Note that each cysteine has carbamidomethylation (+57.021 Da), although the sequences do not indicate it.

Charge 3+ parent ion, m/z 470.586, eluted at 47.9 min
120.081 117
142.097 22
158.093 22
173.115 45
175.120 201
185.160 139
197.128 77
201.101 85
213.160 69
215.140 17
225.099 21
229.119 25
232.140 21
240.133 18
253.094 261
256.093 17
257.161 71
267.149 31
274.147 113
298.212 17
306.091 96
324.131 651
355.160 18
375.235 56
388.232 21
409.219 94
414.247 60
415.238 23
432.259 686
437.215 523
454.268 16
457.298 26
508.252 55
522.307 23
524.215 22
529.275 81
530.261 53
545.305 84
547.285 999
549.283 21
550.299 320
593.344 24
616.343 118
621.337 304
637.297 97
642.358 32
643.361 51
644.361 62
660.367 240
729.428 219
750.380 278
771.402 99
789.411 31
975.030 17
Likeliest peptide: DHAIIAEIDGTVR (99%)
Mods: none | Chemical formula: C60H100N18O21 | Intensity explained: 77% | Backbone bonds with an ion: 10 of 12 | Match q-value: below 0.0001 | Species: Brucella abortus | Residues the ladder does not order: D1-H2, T11-V12
Identified fragments: 158.09 y1-NH3; 175.12 y1; 225.10 a2; 229.12 int ID; 253.09 b2; 257.16 y2-NH3; 274.15 y5²⁺; 298.21 int AII; 324.13 b3; 375.24 y3; 409.22 a4; 414.25 y4-H2O; 432.26 y4; 437.22 b4; 522.31 a5; 529.28 y5-H2O; 530.26 y5-NH3; 547.29 y5; 550.30 b5; 593.34 a6; 621.34 b6; 642.36 y6-H2O; 660.37 y6; 750.38 b7; 771.40 y7-H2O; 789.41 y7

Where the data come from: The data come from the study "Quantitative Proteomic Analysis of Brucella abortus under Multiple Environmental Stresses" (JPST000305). The analysed material came from Brucella abortus. Conditions of this sample: strain: 104-M; material: cells. The proteins underwent trypsin digestion. Data acquired on Q Exactive.